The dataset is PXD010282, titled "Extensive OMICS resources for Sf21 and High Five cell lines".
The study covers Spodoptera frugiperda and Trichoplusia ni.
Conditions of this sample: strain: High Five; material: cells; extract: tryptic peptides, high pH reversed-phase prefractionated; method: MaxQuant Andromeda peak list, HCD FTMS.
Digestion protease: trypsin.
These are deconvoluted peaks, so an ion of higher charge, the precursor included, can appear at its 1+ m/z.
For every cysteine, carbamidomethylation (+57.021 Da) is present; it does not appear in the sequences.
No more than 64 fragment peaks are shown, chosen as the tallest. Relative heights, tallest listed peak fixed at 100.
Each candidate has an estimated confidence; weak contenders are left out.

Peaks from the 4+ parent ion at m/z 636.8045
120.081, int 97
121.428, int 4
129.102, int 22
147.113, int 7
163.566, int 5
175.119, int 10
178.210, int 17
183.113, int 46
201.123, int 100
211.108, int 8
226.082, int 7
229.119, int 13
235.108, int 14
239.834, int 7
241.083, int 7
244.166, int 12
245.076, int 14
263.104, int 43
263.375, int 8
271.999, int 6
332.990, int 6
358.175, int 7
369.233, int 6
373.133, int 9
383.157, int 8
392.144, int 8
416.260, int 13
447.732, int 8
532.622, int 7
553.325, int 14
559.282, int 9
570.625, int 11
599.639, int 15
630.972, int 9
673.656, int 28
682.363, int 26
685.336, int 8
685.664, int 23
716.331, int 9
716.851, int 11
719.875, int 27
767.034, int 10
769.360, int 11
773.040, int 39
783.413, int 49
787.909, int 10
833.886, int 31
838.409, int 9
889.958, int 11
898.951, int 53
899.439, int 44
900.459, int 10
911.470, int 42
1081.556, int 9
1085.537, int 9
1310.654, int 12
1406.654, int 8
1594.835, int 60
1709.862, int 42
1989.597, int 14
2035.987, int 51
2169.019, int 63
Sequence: EVFDEQSN[Deamidated]GVKNDGLQTEHIQR (prob. 0.95)
PTMs: deamidation on N8
Chemical formula: C106H166N32O41
Calculated monoisotopic mass: 2543.1888 Da
Intensity explained: 62%
Precursor neutral mass: 2543.189 Da
Matched peaks:
- 175.119: y1
- 416.260: y3
- 553.325: y4
- 682.363: y5
- 783.413: y6
- 911.470: y7
- 1310.654: y11
- 719.875: y12(2+)
- 1594.835: y14
- 1709.862: y15
- 570.625: y15(3+)
- 898.951: y16(2+)
- 599.639: y16(3+)
- 685.336: y18(3+)
- 2169.019: y19
- 229.119: b2
- 447.732: y7-NH3(2+)
- 2035.987: y18-H2O
- 211.108: b2-H2O
- 358.175: b3-H2O
- 201.123: a2
- 235.108: int FD-CO
- 245.076: int DE
- 263.104: int FD
- 392.144: int FDE
- 120.081: immonium F